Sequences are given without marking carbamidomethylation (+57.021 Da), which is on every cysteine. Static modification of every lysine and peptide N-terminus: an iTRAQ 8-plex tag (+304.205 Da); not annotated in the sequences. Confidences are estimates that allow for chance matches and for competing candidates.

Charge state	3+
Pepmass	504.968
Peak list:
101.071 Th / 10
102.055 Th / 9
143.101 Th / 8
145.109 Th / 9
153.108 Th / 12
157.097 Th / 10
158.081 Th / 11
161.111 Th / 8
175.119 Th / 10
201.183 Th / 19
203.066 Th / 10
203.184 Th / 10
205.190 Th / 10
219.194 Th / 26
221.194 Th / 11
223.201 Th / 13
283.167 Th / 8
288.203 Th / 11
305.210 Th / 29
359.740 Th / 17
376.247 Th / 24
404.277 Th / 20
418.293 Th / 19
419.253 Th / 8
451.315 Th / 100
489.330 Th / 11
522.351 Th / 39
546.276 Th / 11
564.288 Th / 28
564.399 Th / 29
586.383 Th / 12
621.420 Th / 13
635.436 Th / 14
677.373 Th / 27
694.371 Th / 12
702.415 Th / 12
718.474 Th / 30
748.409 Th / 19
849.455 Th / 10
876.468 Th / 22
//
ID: LM[Oxidation]ETPGLK, 99%
Elemental formula: C53[13C]14H117N15[15N]2O19S
Explained intensity: 36%
Backbone bonds with an ion: 6 of 7
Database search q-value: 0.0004
Protein: Phosphoenolpyruvate/phosphate translocator (Tpt1, Q84XB7)
Peak assignments:
- 451.315: y(1)
- 718.474: y(4)
- 305.210: tag ion
- 564.399: y(2)
- 418.293: b(1)
- 359.740: y(4)++
- 621.420: y(3)
- 694.371: b(3)
- 102.055: imm. E

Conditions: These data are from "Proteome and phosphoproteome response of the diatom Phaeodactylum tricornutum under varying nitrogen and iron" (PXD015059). organism=Phaeodactylum tricornutum. Sample conditions: material: cells. Peptides were generated by digestion with trypsin. Spectrometer: LTQ Orbitrap Velos.